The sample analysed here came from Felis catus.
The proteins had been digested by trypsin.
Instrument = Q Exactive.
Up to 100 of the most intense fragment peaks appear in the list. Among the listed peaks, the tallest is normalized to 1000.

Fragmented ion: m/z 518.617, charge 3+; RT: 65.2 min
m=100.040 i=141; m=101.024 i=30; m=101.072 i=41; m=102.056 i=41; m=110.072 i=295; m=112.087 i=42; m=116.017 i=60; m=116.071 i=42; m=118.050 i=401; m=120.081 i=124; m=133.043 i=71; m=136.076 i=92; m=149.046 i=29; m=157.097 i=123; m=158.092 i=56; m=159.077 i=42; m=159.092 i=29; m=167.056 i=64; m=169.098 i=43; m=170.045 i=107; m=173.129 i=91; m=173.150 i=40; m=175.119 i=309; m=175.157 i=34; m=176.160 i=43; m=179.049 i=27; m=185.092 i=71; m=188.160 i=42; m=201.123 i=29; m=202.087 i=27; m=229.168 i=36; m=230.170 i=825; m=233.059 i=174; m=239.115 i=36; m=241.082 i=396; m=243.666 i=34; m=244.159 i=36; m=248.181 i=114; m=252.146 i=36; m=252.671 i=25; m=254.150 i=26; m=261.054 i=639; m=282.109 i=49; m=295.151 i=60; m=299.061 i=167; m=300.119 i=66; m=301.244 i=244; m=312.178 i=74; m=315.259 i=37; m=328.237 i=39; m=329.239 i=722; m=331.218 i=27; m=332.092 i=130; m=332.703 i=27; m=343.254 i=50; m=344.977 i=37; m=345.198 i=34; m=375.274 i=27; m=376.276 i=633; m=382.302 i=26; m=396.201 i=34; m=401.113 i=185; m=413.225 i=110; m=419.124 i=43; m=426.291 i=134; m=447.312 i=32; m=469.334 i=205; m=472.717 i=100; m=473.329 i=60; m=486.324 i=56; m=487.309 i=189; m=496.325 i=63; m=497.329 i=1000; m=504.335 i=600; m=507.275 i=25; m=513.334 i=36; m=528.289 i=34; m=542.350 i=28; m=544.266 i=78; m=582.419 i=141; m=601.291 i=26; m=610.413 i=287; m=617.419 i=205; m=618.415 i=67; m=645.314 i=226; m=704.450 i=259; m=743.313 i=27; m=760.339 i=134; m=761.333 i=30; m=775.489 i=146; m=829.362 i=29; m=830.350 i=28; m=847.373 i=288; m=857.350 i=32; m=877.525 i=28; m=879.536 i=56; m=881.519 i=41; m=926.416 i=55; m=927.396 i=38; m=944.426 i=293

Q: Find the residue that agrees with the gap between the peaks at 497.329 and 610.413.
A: Peak-to-peak difference 113.084; matches leucine or isoleucine (L/I), residue mass 113.084.

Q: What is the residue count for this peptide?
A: Length: 12 residues.

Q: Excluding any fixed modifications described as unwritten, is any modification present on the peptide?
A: Yes. Modification(s): a TMT 6/10/11-plex tag on the N-terminus.

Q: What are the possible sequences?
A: [TMT6plex]-VPAIPSDTMTHR [secure, 99%]

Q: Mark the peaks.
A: imm H at 110.072; imm R-NH3 at 112.087; y1-NH3 at 158.092; y1 at 175.119; tag ion at 230.170; internal PSD-H2O at 282.109; y2-NH3 at 295.151; internal PSD at 300.119; a1 at 301.244; y2 at 312.178; b1 at 329.239; y3-NH3 at 396.201; y3 at 413.225; b2 at 426.291; a3 at 469.334; y8++ at 472.717; b3 at 497.329; y4 at 544.266; a4 at 582.419; b4 at 610.413; y5 at 645.314; y6-NH3 at 743.313; y6 at 760.339; y7-H2O at 829.362; y7-NH3 at 830.350; y7 at 847.373; y8-H2O at 926.416; y8-NH3 at 927.396; y8 at 944.426